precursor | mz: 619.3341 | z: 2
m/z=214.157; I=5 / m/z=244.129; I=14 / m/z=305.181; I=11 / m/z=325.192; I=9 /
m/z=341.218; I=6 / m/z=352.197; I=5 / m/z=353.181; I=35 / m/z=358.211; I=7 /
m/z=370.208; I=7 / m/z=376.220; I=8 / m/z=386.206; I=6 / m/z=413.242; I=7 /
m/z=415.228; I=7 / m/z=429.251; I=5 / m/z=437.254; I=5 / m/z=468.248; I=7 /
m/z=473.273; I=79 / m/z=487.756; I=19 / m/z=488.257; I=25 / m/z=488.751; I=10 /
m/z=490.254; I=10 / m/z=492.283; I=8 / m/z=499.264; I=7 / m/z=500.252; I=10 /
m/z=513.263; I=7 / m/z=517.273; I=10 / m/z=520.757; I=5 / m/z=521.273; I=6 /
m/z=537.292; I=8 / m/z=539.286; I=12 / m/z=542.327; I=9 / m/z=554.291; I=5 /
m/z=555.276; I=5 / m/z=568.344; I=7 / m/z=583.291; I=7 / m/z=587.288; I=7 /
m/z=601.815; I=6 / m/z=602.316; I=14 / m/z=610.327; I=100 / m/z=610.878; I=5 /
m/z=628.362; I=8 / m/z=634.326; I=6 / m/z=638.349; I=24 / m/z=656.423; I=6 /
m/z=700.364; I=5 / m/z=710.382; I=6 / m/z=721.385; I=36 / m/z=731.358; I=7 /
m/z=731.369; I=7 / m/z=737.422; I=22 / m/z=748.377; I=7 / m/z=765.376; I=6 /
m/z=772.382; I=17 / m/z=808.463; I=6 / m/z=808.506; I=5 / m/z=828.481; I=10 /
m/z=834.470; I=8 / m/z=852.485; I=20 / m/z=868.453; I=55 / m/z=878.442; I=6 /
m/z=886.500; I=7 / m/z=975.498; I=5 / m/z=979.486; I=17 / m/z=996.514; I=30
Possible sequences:
  QLQFTFPAGTK, high, 99%
Modifications: none
Elemental formula: C58H88N14O16
Theoretical neutral mass: 1236.6503 Da
Error: +2.7 ppm
Share of listed intensity explained: 50%
Backbone bonds with an ion: 6 of 10
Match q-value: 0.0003
Stretches of unproven order: Q1-L2, T5-F6, G9-K11
Explained peaks: 305.181 y3; 376.220 y4; 473.273 y5; 721.385 y7; 868.453 y8; 996.514 y9; 370.208 b3; 517.273 b4; 358.211 y4-H2O; 979.486 y9-NH3; 352.197 b3-H2O; 353.181 b3-NH3; 499.264 b4-H2O; 500.252 b4-NH3; 214.157 a2; 610.327 precursor-H2O^2+

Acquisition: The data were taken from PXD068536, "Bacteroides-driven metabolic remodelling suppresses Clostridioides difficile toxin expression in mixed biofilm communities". The sample material stems from Phocaeicola dorei CL02T00C15. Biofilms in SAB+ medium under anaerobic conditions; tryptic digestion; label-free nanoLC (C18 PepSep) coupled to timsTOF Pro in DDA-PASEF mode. Sample conditions: strain: CL02T00C15; medium: SAB+ broth. Enzyme: trypsin. The instrument in this experiment was timsTOF Pro.